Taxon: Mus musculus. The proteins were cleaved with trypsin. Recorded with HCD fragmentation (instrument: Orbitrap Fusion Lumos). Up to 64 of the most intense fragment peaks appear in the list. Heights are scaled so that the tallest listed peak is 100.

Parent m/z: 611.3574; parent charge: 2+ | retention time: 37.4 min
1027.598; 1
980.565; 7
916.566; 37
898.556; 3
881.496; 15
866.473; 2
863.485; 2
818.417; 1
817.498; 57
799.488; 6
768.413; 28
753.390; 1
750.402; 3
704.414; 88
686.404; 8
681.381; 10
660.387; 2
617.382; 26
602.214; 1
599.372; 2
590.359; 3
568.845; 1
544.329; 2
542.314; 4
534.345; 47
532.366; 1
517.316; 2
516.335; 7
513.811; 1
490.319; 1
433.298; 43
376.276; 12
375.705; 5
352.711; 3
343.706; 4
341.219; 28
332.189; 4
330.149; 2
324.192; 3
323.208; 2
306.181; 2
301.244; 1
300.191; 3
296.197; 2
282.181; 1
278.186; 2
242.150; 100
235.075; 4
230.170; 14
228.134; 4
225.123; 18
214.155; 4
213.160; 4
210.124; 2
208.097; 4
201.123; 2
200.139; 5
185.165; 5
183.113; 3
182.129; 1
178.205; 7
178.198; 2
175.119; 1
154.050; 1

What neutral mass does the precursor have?
Evaluating 2 × (m/z − 1.00728) gives 1220.700 Da.

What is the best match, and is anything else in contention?
IQVLSM(+15.99)TGK(+229.16) (confidence 99%)

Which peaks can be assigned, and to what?
y1+ +K(+229.16) at 376.276, y2+ +G at 433.298, y3+ +T at 534.345, y4+ +M(+15.99) at 681.381, y5+ +S at 768.413, y6+ +L at 881.496, y7+ +V at 980.565, b2+ +IQ at 242.150, b3+ +V at 341.219, y3-H2O+ at 516.335, y3-NH3+ at 517.316, y4-CH4SO+ at 617.382, y4-H2O++ at 332.189, y5-CH4SO+ at 704.414, y5-H2O+ at 750.402, y5-H2O++ at 375.705, y6-CH4SO+ at 817.498, y6-H2O+ at 863.485, y7-CH4SO+ at 916.566, b2-NH3+ at 225.123, b3-H2O+ at 323.208, b3-NH3+ at 324.192, a2+ at 214.155, internal LS-H2O at 183.113, internal VL-CO at 185.165, internal QV-CO at 200.139, internal LS at 201.123, internal VL at 213.160, internal QV at 228.134, internal SM(+15.99) at 235.075, internal VLS-H2O at 282.181, internal VLS at 300.191, tag ion at 230.170

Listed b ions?
b2 and b3.

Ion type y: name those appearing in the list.
y1, y2, y3, y4, y5, y6 and y7.